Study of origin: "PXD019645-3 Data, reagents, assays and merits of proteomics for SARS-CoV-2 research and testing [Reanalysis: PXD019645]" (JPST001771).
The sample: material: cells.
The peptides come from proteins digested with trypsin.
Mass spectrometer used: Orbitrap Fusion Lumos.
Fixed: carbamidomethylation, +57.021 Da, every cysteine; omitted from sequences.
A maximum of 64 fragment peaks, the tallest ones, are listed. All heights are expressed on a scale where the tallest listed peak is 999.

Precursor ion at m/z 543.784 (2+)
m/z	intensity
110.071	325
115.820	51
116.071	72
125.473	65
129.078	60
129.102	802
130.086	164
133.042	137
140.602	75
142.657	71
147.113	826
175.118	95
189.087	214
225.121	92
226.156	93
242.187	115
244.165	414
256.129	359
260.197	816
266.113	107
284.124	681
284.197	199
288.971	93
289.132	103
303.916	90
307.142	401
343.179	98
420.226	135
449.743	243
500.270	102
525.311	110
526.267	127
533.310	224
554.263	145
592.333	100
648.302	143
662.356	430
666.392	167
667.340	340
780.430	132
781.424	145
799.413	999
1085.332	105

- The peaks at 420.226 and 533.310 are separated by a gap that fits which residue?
  Gap: 113.084 | Match: leucine or isoleucine (L/I) | Residue mass: 113.084

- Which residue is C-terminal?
  K, lysine.

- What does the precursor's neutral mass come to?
  From (m/z − 1.00728) × 2 we get 1085.553 Da.

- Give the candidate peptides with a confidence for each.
  - STVHEILCK - 99%

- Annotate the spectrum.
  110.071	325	imm. H
115.820	51	unknown
116.071	72	unknown
125.473	65	unknown
129.078	60	unknown
129.102	802	y1-H2O
130.086	164	y1-NH3
133.042	137	imm. C(cam)
140.602	75	unknown
142.657	71	unknown
147.113	826	y1
175.118	95	unknown
189.087	214	b2
225.121	92	unknown
226.156	93	unknown
242.187	115	unknown
244.165	414	unknown
256.129	359	unknown
260.197	816	unknown
266.113	107	unknown
284.124	681	unknown
284.197	199	unknown
288.971	93	unknown
289.132	103	y2-H2O
303.916	90	unknown
307.142	401	y2
343.179	98	unknown
420.226	135	y3
449.743	243	y7++
500.270	102	y8++
525.311	110	unknown
526.267	127	unknown
533.310	224	y4
554.263	145	b5
592.333	100	unknown
648.302	143	unknown
662.356	430	y5
666.392	167	unknown
667.340	340	b6
780.430	132	b7
781.424	145	unknown
799.413	999	y6
1085.332	105	unknown

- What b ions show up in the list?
  b2, b5, b6 and b7.

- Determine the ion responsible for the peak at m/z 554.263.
  Peak at m/z 554.263, assigned b5: the first 5 residues (STVHE), charge 1+.

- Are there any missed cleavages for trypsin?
  There are none.

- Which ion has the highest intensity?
  The annotation at m/z 799.413 is y6, which stands for the last 6 residues (HEILCK), charge 1+.